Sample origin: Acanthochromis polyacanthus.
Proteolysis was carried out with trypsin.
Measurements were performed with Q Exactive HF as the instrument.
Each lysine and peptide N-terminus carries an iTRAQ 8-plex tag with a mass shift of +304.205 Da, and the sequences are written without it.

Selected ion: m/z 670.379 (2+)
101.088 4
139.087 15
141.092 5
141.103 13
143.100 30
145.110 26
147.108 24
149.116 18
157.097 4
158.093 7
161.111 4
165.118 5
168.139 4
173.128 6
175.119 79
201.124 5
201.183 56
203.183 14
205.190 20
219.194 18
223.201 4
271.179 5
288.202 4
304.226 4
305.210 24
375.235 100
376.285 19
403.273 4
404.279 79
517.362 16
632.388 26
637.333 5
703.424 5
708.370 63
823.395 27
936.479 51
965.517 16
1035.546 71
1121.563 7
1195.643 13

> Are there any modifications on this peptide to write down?
None to report.

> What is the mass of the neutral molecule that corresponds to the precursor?
Subtract 1.00728 from the m/z and multiply the result by 2: 1338.743 Da.

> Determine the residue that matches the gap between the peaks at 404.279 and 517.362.
The observed gap, 113.083, agrees with the residue mass of leucine or isoleucine (L/I), 113.084.

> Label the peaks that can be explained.
m/z 175.119: y1+
m/z 288.202: y2+
m/z 375.235: y3+
m/z 637.333: y5+
m/z 708.370: y6+
m/z 823.395: y7+
m/z 936.479: y8+
m/z 404.279: b1+
m/z 517.362: b2+
m/z 632.388: b3+
m/z 703.424: b4+
m/z 965.517: b6+
m/z 158.093: y1-NH3+
m/z 271.179: y2-NH3+
m/z 376.285: a1+
m/z 173.128: internal SI-CO
m/z 201.124: internal SI
m/z 305.210: whole tag

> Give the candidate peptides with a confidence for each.
VIDAFDSIR [0.99]